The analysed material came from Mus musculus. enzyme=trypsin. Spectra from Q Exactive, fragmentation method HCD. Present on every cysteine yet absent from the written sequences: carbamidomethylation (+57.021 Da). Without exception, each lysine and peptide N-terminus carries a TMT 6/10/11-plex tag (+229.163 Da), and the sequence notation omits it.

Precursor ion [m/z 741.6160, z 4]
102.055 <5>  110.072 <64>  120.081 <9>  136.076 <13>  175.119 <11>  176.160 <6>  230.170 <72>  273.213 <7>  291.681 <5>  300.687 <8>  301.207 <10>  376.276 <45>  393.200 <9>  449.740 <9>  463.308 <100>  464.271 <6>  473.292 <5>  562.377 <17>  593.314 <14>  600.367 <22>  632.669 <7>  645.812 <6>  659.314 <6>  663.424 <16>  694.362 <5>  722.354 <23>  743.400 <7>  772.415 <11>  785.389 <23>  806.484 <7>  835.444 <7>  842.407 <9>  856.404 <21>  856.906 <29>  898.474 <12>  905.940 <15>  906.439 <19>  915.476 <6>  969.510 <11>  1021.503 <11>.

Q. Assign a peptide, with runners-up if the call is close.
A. AYEEIADEERFEVHTE(+14.02)GDHSK
Match confidence: 0.90

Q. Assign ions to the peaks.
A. {"463.308": "y2", "230.170": "cleaved tag", "110.072": "imm(H)", "376.276": "y1", "856.906": "b12^2+ iso1", "722.354": "b4", "600.367": "y3", "856.404": "b12^2+", "906.439": "b13^2+ iso1", "905.940": "b13^2+", "593.314": "b3", "136.076": "imm(Y)", "772.415": "y5", "1021.503": "b7", "301.207": "b1", "120.081": "imm(F)", "300.687": "y3^2+", "835.444": "b5", "273.213": "a1", "915.476": "y6", "464.271": "b2", "694.362": "a4", "291.681": "y3-H2O^2+", "102.055": "imm(E)"}

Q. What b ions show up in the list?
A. b1, b2, b3, b4, b5, b7, b12 and b13.

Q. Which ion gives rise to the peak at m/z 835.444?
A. m/z: 835.444 | Ion: b5 | Description: the first 5 residues (AYEEI), charge 1+

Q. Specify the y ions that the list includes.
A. y1, y2, y3, y5 and y6.

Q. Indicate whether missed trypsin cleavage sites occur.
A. The sequence shows 1: after R10.